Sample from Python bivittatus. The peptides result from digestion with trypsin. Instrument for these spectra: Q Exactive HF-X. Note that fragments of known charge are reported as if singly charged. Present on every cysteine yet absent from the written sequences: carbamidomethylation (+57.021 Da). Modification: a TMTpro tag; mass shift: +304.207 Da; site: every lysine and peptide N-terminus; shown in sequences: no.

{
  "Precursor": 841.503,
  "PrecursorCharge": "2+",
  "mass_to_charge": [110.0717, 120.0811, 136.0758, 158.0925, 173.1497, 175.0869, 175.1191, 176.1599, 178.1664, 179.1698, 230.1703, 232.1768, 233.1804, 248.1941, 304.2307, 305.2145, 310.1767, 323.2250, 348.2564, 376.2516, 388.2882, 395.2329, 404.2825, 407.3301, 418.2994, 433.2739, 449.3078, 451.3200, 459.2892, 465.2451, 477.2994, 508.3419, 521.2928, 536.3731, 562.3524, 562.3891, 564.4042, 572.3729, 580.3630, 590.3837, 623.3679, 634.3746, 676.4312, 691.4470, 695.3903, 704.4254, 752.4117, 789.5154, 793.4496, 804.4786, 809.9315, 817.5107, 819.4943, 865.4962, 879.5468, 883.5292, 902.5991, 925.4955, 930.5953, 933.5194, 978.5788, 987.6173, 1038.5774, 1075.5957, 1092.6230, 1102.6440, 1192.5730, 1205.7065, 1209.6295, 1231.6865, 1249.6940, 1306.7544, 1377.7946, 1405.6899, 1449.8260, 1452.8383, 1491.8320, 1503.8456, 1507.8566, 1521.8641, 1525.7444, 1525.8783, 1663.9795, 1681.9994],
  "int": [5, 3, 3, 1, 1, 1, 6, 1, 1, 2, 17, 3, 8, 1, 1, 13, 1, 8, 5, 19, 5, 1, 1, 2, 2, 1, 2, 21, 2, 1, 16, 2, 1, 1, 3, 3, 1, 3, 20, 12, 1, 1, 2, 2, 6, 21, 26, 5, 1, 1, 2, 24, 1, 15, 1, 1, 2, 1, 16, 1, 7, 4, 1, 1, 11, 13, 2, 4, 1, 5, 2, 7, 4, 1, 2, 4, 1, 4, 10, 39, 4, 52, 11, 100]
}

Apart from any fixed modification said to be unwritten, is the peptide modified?
Nope.

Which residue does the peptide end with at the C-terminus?
Residue: lysine (K).

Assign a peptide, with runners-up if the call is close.
ATINLLGDEK
Posterior probability: 0.99

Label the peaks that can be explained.
305.21 (cleaved tag) | 348.26 (a1) | 376.25 (b1) | 449.31 (a2) | 451.32 (y1) | 459.29 (b2-H2O) | 477.30 (b2) | 562.35 (y2-H2O) | 562.39 (a3) | 572.37 (b3-H2O) | 580.36 (y2) | 590.38 (b3) | 676.43 (a4) | 695.39 (y3) | 704.43 (b4) | 752.41 (y4) | 789.52 (a5) | 817.51 (b5) | 865.50 (y5) | 902.60 (a6) | 930.60 (b6) | 978.58 (y6) | 987.62 (b7) | 1075.60 (y7-NH3) | 1092.62 (y7) | 1102.64 (b8) | 1205.71 (y8) | 1231.69 (b9) | 1306.75 (y9) | 1682.00 (parent)

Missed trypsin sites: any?
Missed sites: 0.